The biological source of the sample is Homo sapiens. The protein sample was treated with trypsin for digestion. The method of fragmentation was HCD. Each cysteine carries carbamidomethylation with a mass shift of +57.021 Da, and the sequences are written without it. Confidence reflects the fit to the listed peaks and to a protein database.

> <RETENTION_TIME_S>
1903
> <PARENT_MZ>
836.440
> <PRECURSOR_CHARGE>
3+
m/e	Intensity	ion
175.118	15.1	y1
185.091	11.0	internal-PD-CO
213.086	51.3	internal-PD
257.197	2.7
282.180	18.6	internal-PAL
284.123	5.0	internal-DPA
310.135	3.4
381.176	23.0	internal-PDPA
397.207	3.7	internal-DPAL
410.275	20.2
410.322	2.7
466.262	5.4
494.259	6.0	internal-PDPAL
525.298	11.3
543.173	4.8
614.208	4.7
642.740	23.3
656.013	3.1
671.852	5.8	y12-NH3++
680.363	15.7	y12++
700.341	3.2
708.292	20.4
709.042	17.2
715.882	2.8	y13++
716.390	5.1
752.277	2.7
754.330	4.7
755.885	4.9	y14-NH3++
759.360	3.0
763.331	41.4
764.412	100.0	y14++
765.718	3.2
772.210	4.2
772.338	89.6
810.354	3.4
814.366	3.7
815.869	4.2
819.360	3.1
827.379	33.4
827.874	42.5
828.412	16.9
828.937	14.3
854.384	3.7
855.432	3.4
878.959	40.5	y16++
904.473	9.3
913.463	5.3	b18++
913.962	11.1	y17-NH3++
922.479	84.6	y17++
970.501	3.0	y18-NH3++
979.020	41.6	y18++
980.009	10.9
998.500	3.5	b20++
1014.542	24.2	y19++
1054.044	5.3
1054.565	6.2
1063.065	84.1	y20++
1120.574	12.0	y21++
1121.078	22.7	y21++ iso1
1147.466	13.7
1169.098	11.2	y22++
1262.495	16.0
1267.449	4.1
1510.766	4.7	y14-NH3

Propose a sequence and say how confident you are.
GLPDPALSTQPAPASREHLGSHIR, very high

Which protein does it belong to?
Pro-interleukin-16 (IL16, Q14005), residues 808 to 831.

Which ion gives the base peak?
m/z 764.412 = y14++; the last 14 residues (PAPASREHLGSHIR), charge 2+.